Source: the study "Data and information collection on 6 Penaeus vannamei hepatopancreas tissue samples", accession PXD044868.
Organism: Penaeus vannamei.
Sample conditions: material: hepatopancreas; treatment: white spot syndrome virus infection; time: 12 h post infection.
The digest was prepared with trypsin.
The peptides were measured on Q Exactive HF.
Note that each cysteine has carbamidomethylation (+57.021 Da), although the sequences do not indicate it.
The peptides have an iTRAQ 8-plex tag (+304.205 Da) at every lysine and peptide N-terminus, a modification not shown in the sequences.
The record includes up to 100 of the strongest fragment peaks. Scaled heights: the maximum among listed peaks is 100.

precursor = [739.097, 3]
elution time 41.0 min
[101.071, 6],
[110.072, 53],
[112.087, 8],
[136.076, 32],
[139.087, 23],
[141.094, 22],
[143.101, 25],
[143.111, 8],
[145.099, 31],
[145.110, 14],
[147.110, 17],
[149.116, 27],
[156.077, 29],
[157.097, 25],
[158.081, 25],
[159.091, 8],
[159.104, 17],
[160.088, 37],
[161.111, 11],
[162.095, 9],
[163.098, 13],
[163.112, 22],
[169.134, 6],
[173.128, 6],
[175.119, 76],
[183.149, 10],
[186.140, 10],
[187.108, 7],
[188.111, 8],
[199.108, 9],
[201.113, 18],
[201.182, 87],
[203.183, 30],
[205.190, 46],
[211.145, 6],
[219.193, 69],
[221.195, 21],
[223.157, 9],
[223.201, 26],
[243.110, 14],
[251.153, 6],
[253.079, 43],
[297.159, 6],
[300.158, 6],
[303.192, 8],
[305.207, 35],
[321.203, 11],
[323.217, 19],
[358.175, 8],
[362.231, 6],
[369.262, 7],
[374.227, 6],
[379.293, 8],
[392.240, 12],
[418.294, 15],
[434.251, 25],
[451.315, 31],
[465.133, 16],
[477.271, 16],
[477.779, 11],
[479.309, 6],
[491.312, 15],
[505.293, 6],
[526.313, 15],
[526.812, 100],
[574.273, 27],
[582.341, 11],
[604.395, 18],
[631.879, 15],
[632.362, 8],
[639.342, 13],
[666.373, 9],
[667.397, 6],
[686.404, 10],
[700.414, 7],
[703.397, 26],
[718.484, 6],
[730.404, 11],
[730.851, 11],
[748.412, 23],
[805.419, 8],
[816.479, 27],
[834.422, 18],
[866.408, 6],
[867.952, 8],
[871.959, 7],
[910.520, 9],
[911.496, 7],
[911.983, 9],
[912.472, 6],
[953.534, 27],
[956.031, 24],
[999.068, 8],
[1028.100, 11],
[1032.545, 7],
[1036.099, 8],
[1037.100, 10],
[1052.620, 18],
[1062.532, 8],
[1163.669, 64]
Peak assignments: y1 +R at 175.119 | y6 at 703.397 | y7 +I at 816.479 | y8 +H at 953.534 | y8(2+) at 477.271 | y10 +PI at 1163.669 | y10(2+) at 582.341 | b1 +E at 434.251 | b2 +A at 505.293 | b4 +KD at 1052.620 | b4(2+) at 526.812 | b6(2+) +PI at 631.879 | b7(2+) +H at 700.414 | b12-17(2+) at 956.031 | immonium H at 110.072 | immonium R-17 at 112.087
Assignment: EAKDPIHIMNIGIR
Estimated probability: 99%
Calculated monoisotopic mass: 2214.2768 Da
Backbone bonds with an ion: 7 of 13
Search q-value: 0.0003
Observed mass: 2214.269 Da
Order not fixed by the main ion series: K3-D4, P5-I6, M9-I13